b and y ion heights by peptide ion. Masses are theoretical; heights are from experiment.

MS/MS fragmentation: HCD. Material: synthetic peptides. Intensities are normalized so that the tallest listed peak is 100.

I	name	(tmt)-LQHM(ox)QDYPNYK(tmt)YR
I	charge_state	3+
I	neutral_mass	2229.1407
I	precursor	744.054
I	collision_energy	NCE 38
#m/z,интенсивность,отнесение
175.119,19,y1
304.690,13,b3++
338.182,4,y2
343.254,27,b1
348.224,1,y3++
378.207,3,b4++
429.755,3,y4++
442.237,1,b5++
471.313,38,b2
499.750,11,b6++
535.303,26,y6++
608.372,16,b3
616.835,100,y7++
674.348,3,y8++
695.440,3,y3
738.378,7,y9++
755.407,1,b4
858.503,2,y4
972.546,3,y5
998.493,4,b6
1069.599,18,y6
1232.662,8,y7
1347.689,3,y8
1475.748,1,y9

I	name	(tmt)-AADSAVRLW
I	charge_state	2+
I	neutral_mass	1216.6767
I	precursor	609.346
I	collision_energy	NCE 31
#m/z,интенсивность,отнесение
205.097,12,y1
301.207,14,b1
318.181,11,y2
372.244,7,b2
450.759,78,b7++
474.282,3,y3
487.271,79,b3
507.301,24,b8++
573.351,3,y4
574.303,10,b4
644.388,4,y5
645.341,50,b5
731.420,100,y6
744.409,22,b6
846.447,10,y7
917.484,20,y8

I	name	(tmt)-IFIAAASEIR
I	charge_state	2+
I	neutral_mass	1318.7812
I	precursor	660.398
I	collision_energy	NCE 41
#m/z,интенсивность,отнесение
175.119,83,y1
288.203,100,y2
343.254,91,b1
417.246,3,y3
490.323,60,b2
504.278,5,y4
575.315,7,y5
603.407,37,b3
646.352,10,y6
674.444,44,b4
717.389,20,y7
745.481,32,b5
816.518,16,b6
830.473,13,y8
903.550,9,b7
977.541,31,y9
1032.593,5,b8

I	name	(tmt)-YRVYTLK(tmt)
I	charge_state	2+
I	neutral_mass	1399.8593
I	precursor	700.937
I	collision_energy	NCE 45
#m/z,интенсивность,отнесение
376.276,100,y1
393.234,66,b1
489.360,38,y2
504.824,3,y6++
549.335,69,b2
590.407,33,y3
648.403,9,b3
753.471,36,y4
811.466,12,b4
852.539,28,y5
912.514,14,b5
1025.598,17,b6